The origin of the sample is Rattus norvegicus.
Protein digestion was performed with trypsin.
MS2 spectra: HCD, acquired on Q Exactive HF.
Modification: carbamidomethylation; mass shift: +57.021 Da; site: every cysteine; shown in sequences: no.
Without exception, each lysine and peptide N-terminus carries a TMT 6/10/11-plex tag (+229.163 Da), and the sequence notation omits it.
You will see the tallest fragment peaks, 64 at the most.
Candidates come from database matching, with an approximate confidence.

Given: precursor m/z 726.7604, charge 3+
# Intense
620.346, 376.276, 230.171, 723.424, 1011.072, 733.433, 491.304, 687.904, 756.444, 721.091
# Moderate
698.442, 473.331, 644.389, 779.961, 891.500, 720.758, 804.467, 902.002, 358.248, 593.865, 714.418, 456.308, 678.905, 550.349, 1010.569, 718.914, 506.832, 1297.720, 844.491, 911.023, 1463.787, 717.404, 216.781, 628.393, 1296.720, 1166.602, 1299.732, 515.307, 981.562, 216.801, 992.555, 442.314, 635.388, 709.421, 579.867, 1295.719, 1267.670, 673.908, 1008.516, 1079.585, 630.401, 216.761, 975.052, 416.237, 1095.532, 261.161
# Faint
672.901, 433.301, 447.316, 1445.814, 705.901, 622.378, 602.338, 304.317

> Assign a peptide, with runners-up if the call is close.
QKPVTSSTSALEDK 0.99

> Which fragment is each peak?
- 230.17: intact tag
- 358.25: b2(2+)
- 376.28: y1
- 456.31: b4(2+)
- 491.30: y2
- 506.83: b5(2+)
- 550.35: b6(2+)
- 593.87: b7(2+)
- 602.34: y3-H2O
- 620.35: y3
- 635.39: b8-H2O(2+)
- 644.39: b8(2+)
- 678.91: b9-H2O(2+)
- 687.90: b9(2+)
- 714.42: b10-H2O(2+)
- 720.76: prec-H2O(3+)
- 721.09: prec-NH3(3+)
- 723.42: b10(2+)
- 733.43: y4
- 779.96: b11(2+)
- 804.47: y5
- 844.49: b12(2+)
- 891.50: y6
- 902.00: b13(2+)
- 911.02: y13(2+)
- 992.56: y7
- 1079.59: y8
- 1267.67: y10
- 1463.79: y12
Likely also present: GEVLQPQPK [z=2] - b2 416.24, y2 473.33, b3 515.31, y4 698.44, b5 756.44, b7 981.56